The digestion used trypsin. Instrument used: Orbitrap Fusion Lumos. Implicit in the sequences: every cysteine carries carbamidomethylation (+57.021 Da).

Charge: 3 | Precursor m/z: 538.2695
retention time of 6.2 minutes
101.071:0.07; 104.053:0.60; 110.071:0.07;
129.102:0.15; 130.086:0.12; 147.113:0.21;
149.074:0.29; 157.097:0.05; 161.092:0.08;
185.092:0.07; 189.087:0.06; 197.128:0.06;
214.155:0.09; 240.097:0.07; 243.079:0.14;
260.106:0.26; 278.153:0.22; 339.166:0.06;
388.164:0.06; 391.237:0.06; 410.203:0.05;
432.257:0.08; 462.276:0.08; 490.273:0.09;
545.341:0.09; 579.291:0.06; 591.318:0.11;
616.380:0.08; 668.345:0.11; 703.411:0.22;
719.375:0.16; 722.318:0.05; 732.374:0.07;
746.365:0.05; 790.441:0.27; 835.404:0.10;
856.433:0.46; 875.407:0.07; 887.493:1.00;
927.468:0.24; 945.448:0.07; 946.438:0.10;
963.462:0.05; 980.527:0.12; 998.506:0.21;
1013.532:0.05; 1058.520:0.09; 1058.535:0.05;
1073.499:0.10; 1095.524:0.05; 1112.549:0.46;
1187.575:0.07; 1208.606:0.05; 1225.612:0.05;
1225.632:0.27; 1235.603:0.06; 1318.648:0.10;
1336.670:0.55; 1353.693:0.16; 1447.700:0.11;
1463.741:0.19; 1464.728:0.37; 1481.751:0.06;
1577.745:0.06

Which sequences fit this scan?
1. MQQLNAAHQEALMK: 99%

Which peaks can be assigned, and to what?
ion	m/z
immonium M	104.053
y12-NH3	1336.670
y10	1112.549
y7	856.433
y13-NH3	1464.728
y11	1225.632
b2	260.106
y8	927.468
y2	278.153
y1	147.113
y9	998.506
y13-H2O	1463.741
y6	719.375
y12	1353.693
y1-H2O	129.102
b2-NH3	243.079
y1-NH3	130.086
y12-H2O++	668.345
y5	591.318
y4	462.276
immonium H	110.071
y13-H2O++	732.374
immonium Q	101.071
b3	388.164
y3	391.237
y13	1481.751
y10-NH3	1095.524
y11-NH3	1208.606

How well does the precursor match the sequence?
Calculation gives m/z 538.2693, hence an error of +0.3 ppm.